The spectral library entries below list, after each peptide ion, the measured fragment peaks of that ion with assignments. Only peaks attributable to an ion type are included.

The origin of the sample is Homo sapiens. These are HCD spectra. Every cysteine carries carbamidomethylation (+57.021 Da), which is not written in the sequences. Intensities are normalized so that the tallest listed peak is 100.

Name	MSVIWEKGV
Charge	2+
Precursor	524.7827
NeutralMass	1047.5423
idx          Mass         Abund        label
1            618.334      100.0        y5
2            731.416      81.8         y6
3            300.136      51.2         b3-H2O
4            917.517      45.1         y8
5            830.485      32.3         y7
6            219.079      27.1         b2
7            191.084      21.8         a2
8            318.147      21.1         b3
9            459.262      19.5         y8++
10           201.068      19.3         b2-H2O
11           415.746      16.4         y7++
12           432.255      15.4         y4
13           366.212      13.8         y6++
14           714.390      4.6          y6-NH3
15           159.091      4.3          imm W
16           601.311      4.1          y5-NH3
17           900.500      4.0          y8-NH3
18           431.234      3.9          b4
19           899.509      3.3          y8-H2O
Posterior probability: 0.85

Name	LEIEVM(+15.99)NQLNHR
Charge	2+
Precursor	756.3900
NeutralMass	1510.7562
idx          Mass         Abund        label
1            243.135      100.0        b2
2            724.390      53.4         parent-CH4SO++
3            928.447      38.5         y7
4            781.408      38.4         y6
5            215.140      36.3         a2
6            864.446      34.8         y7-CH4SO
7            175.120      32.0         y1
8            426.223      30.3         y3
9            635.324      28.3         y10++
10           539.309      26.9         y4
11           963.519      26.9         y8-CH4SO
12           312.180      25.1         y2
13           1156.557     23.7         y9
14           1027.515     23.6         y8
15           1092.560     20.8         y9-CH4SO
16           603.329      17.7         y10-CH4SO++
17           356.220      17.5         b3
18           485.264      17.4         b4
19           514.261      17.2         y8++
20           110.072      14.5         imm H
21           667.367      13.7         y5
22           747.878      13.3         parent-NH3++
23           578.782      12.8         y9++
24           1205.649     11.3         y10-CH4SO
25           372.178      9.9          int EIE
26           1269.646     9.1          y10
27           342.207      9.1          int IEV
28           650.339      7.8          y5-NH3
Posterior probability: 0.99

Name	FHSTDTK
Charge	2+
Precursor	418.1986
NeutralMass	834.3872
idx          Mass         Abund        label
1            285.133      100.0        b2
2            248.159      91.3         y2
3            129.102      38.3         y1-H2O
4            551.264      35.7         y5
5            230.149      27.3         y2-H2O
6            441.171      22.8         int HSTD
7            110.071      19.9         imm H
8            257.138      18.0         a2
9            147.112      17.7         y1
10           570.228      13.9         b5-H2O
11           588.239      13.8         b5
12           344.665      12.8         y6++
13           120.080      10.9         imm F
14           130.086      10.6         y1-NH3
15           372.165      6.9          b3
16           225.097      6.7          int HS
17           335.659      6.1          y6-H2O++
18           533.254      5.5          y5-H2O
19           354.154      5.2          b3-H2O
20           231.133      4.4          y2-NH3
21           405.157      4.4          int STDT
22           464.233      3.7          y4
23           363.184      3.3          y3
24           688.320      3.2          y6
25           189.086      2.5          int ST
26           217.081      2.4          int TD
27           304.113      2.2          int STD
28           409.194      2.1          parent-H2O++
Posterior probability: 0.99